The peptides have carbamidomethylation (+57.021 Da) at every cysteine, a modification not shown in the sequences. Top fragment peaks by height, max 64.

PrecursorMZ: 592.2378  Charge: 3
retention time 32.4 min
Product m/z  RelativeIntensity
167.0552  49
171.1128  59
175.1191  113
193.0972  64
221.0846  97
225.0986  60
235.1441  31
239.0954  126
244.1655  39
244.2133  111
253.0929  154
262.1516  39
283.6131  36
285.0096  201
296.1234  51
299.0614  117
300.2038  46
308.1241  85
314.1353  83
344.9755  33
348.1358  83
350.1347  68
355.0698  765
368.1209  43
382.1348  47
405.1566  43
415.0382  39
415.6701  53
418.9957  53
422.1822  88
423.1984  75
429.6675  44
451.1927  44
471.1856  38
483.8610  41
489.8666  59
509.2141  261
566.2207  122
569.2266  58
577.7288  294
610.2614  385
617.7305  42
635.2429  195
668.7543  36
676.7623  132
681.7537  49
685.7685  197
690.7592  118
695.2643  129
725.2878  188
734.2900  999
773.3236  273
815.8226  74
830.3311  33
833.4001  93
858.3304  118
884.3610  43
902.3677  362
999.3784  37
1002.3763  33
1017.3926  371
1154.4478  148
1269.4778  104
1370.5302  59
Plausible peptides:
* SGYPTDHDEYTSCSR	0.99
Mods: only the fixed ones; Theoretical neutral mass: 1773.6900 Da; Error: +0.9 ppm; Intensity explained: 65%; Bond coverage: 13 of 14; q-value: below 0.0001; Taxon: Entamoeba histolytica
Annotation:
y12++	734.2900
y5	610.2614
y8	1017.3926
y7	902.3677
y9++	577.7288
y6	773.3236
y4	509.2141
y11++	685.7685
y10++	635.2429
y12-H2O++	725.2878
int. DH	253.0929
y9	1154.4478
y11-H2O++	676.7623
int. PTDHDE	695.2643
int. PTDHD	566.2207
y1	175.1191
y10	1269.4778
y3	422.1822
b3	308.1241
int. PTD	314.1353
y13++	815.8226
int. DH-CO	225.0986
y12+++	489.8666
y11	1370.5302
int. PTD-H2O	296.1234
int. HDE	382.1348
int. PTDH	451.1927
int. DHD	368.1209
y3-NH3	405.1566
y7-H2O	884.3610
y2	262.1516
y8-H2O	999.3784
b9	1002.3763

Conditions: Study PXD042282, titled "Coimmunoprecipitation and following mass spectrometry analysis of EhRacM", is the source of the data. The sample originates from Entamoeba histolytica HM-1:IMSS. The proteins underwent trypsin digestion. Source instrument: Orbitrap Fusion Lumos.